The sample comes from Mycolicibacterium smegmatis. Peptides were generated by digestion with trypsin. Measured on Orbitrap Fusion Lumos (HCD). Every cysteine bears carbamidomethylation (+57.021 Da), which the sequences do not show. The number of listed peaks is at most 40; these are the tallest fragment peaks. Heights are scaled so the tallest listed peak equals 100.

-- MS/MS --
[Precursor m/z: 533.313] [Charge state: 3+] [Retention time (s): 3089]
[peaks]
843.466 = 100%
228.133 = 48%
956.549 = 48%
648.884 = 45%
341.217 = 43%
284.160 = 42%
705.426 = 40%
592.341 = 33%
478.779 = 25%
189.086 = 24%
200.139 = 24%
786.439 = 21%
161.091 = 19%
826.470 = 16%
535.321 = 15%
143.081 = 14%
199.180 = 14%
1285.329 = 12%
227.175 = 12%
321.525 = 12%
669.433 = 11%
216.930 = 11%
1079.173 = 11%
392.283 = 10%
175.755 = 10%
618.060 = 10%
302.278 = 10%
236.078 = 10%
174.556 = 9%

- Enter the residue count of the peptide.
  The peptide is 15 residues long.

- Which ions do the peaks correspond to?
  786.44: y7
843.47: y8
956.55: y9
478.78: y9++
535.32: y10++
592.34: y11++
648.88: y12++
705.43: y13++
189.09: b2
284.16: b3-H2O
161.09: a2
199.18: int(LL-CO)
200.14: int(LN-CO)
227.18: int(LL)
228.13: int(LN)
341.22: int(LLN)

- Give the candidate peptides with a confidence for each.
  {"STLLNIIGGLDRPTK": "almost certain, 99%"}

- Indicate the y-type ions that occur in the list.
  y7, y8, y9, y10, y11, y12 and y13.